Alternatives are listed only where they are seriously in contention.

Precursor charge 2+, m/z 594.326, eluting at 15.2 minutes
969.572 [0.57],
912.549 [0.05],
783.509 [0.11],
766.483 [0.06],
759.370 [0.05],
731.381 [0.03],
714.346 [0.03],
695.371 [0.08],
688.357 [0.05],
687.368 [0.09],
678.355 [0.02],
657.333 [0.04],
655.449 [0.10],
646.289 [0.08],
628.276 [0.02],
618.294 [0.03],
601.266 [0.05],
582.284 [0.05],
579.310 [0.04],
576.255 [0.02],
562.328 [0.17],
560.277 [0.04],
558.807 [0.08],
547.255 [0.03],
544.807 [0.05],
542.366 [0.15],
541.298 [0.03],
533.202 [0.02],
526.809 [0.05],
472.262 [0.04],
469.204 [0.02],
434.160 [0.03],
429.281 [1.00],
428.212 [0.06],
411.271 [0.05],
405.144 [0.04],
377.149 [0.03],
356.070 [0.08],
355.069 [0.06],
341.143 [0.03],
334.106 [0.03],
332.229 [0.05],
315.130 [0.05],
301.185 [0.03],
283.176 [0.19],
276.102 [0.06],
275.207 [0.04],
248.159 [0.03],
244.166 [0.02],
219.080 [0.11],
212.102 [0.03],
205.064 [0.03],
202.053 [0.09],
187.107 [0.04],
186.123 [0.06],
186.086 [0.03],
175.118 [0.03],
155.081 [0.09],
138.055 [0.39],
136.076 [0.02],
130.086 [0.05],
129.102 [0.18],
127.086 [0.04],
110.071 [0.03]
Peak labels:
129.10 y1-H2O
130.09 y1-NH3
155.08 b2-CH4SO
186.12 int. GK
205.06 int. M[Oxidation]G
212.10 b3-CH4SO
219.08 b2
275.21 y2
276.10 b3
283.18 int. PGK
315.13 int. GEQ
332.23 y3
334.11 int. M[Oxidation]GE
341.14 b4-CH4SO
377.15 a4
405.14 b4
411.27 y4-H2O
428.21 int. GEQL
429.28 y4
469.20 b5-CH4SO
526.81 y10-CH4SO++
533.20 b5
542.37 y5
558.81 y10++
562.33 parent-CH4SO++
582.28 b6-CH4SO
618.29 a6
628.28 b6-H2O
646.29 b6
655.45 y6
695.37 b7-CH4SO
759.37 b7
766.48 y7-NH3
783.51 y7
912.55 y8
969.57 y9
Suggested sequence: AM[Oxidation]GEQLLPGKK [0.99]
Backbone bonds with an ion: 9 of 10
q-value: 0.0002
Protein: Pumilio homolog 1 (Pum1, Q80U78)
Protein positions: 141-151
Observed mass: 1186.637 Da
Order not shown by the fragments: none

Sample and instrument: The analysed material came from Mus musculus. Protein digestion was performed with trypsin. Data were collected with HCD fragmentation on Orbitrap Fusion Lumos.